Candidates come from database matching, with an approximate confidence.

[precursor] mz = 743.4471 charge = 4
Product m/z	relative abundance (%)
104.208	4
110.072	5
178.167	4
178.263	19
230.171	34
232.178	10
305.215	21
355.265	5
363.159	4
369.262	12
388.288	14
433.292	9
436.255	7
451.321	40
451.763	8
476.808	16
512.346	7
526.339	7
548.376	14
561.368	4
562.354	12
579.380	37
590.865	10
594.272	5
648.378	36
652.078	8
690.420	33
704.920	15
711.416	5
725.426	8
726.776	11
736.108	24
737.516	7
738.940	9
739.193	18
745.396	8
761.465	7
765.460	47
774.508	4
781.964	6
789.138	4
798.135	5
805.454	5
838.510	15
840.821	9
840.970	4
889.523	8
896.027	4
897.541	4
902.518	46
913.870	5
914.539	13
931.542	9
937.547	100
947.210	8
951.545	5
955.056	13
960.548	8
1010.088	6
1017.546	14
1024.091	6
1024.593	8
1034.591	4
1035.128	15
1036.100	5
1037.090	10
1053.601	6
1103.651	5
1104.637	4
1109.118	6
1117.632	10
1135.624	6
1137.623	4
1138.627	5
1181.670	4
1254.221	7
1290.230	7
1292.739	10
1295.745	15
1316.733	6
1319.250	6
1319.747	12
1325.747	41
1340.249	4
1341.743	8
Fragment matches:
- y1, 451.321
- y2, 579.380
- y3, 765.460
- y4, 902.518
- y4²⁺, 451.763
- y5, 1017.546
- y6²⁺, 725.426
- y7²⁺, 781.964
- y8²⁺, 838.510
- y9²⁺, 896.027
- y10²⁺, 960.548
- y11²⁺, 1010.088
- y12²⁺, 1053.601
- y13²⁺, 1117.632
- b1, 737.516
- b1²⁺, 369.262
- b2²⁺, 433.292
- b3²⁺, 476.808
- b4²⁺, 526.339
- b5²⁺, 590.865
- b6, 1295.745
- b6²⁺, 648.378
- b7²⁺, 704.920
- b8²⁺, 761.465
- b9³⁺, 652.078
- b10²⁺, 1035.128
- b10³⁺, 690.420
- b11²⁺, 1103.651
- b11³⁺, 736.108
- b12³⁺, 798.135
- b13³⁺, 840.821
- y2-H2O, 561.368
- y2-NH3, 562.354
- y10-H2O²⁺, 951.545
- y13-NH3²⁺, 1109.118
- p-H2O⁴⁺, 738.940
- p-NH3⁴⁺, 739.193
- int. DILK(tmtpro), 774.508
- imm(H), 110.072
- whole tag, 305.215
First choice: (tmtpro)-K(tmtpro)QSVEDILK(tmtpro)DHWQK(tmtpro) (confident, 99%)
Mass error: +5.0 ppm
Intensity explained: 54%
Organism: Mus musculus

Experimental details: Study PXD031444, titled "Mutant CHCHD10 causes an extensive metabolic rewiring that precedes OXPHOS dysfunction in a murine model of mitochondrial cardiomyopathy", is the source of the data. Taxon: Mus musculus. Conditions of this sample: material: heart. The peptides come from proteins digested with trypsin. The instrument in this experiment was Orbitrap Fusion Lumos; ions were fragmented by HCD.